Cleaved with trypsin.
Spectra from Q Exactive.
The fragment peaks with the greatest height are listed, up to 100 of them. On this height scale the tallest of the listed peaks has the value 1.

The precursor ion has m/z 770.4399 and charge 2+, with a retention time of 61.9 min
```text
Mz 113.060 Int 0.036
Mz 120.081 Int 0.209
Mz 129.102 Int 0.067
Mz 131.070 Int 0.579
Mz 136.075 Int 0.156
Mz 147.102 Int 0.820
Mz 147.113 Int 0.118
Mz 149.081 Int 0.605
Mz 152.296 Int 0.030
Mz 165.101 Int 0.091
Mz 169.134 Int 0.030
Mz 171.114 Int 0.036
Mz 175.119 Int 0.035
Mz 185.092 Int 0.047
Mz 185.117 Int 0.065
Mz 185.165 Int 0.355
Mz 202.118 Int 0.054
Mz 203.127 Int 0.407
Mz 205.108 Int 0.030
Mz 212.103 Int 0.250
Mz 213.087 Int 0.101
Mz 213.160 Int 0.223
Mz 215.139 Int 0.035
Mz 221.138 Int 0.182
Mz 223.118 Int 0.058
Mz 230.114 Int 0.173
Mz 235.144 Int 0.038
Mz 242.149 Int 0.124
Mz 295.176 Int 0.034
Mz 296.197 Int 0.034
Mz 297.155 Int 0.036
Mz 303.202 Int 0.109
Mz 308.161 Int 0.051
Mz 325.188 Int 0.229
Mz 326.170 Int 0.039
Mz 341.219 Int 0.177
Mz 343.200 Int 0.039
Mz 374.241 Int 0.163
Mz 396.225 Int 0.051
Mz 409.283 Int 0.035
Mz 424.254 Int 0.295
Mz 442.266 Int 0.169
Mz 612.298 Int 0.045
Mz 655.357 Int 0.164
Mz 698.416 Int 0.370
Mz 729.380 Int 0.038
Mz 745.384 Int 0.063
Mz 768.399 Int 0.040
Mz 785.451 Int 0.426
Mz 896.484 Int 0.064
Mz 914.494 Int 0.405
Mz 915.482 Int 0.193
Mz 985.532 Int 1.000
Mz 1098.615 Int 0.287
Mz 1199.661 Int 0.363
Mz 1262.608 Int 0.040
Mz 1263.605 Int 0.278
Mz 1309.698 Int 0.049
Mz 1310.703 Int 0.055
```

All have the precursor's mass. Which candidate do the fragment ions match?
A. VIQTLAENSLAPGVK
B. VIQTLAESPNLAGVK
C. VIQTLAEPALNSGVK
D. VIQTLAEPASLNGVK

B = VIQTLAESPNLAGVK.

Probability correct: 0.99
Fragment matches:
129.10  y1-H2O
147.11  y1
185.09  SP internal
185.17  a2
202.12  QT-CO internal
212.10  PN internal
213.16  b2
215.14  TL internal
230.11  QT internal
242.15  IQ internal
303.20  y3
325.19  PNL internal
341.22  b3
343.20  IQT internal
374.24  y4
396.23  PNLA internal
424.25  b4-H2O
442.27  b4
655.36  y13-H2O 2+
698.42  y7
785.45  y8
896.48  y9-H2O
914.49  y9
985.53  y10
1098.62  y11
1199.66  y12
1310.70  y13-NH3